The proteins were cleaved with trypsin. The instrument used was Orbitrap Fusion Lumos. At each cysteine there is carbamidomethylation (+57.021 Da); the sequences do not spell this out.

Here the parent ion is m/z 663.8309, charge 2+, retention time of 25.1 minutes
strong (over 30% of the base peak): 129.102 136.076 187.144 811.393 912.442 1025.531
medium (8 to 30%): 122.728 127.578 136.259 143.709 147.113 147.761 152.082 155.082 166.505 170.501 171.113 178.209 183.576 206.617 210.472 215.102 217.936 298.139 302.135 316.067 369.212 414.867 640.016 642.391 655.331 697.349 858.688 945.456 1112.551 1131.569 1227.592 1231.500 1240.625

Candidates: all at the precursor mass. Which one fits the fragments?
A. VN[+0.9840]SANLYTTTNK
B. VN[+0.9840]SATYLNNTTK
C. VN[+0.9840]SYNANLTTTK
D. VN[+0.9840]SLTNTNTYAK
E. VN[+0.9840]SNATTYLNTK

D, peptide VN[+0.9840]SLTNTNTYAK.

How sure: 98%
Marked peaks:
129.102,y1-H2O
136.076,imm(Y)
147.113,y1
215.102,b2
302.135,b3
697.349,y6
811.393,y7
912.442,y8
1025.531,y9
1112.551,y10
1227.592,y11